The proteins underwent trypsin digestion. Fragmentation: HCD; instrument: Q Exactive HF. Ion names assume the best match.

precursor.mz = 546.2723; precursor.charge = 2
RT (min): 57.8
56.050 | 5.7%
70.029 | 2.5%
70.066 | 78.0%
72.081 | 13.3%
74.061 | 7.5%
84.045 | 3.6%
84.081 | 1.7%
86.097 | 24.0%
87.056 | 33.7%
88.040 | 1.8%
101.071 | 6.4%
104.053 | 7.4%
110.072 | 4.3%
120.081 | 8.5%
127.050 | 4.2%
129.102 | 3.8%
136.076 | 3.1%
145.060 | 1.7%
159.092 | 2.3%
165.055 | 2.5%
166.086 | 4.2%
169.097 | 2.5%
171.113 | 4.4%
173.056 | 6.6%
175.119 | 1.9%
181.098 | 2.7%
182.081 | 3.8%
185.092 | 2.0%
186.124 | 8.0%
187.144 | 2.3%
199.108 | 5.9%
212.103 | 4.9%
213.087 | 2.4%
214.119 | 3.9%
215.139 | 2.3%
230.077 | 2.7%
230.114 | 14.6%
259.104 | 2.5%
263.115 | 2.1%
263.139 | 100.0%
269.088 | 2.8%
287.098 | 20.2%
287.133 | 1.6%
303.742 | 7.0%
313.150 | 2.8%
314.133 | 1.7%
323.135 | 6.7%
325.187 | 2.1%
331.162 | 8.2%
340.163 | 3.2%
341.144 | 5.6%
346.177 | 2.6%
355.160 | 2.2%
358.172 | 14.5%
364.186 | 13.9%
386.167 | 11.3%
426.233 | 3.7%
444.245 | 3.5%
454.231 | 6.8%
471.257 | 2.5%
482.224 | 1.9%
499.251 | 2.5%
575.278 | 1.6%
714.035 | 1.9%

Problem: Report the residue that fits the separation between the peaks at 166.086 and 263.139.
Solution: The gap comes to 97.053. The residue that fits is proline (P), residue mass 97.053.

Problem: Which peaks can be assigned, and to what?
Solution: 263.139: y2, 70.066: imm. P, 87.056: imm. N, 86.097: imm. L/I, 287.098: b3, 230.114: internal TQ, 358.172: a4, 364.186: y3, 72.081: imm. V, 386.167: b4, 120.081: imm. F, 331.162: internal TQT, 186.124: internal NV-CO, 74.061: imm. T, 173.056: b2, 101.071: imm. Q, 199.108: internal TP, 212.103: internal TQ-H2O, 171.113: internal TP-CO, 166.086: y1, 214.119: internal NV, 84.045: imm. Q-NH3, 444.245: internal LTQT, 269.088: b3-H2O, 313.150: internal TQT-H2O, 181.098: internal TP-H2O, 230.077: internal DN, 346.177: y3-H2O, 499.251: b5, 259.104: a3, 471.257: a5, 187.144: internal LT-CO, 215.139: internal LT, 482.224: b5-NH3, 88.040: imm. D, 145.060: a2, 575.278: y5-H2O

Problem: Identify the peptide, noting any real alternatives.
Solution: GDNVLTQTPF [0.99]

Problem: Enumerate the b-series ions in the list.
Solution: b2, b3, b4 and b5.

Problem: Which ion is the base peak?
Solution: m/z 263.139 is y2: the last 2 residues (PF), charge 1+.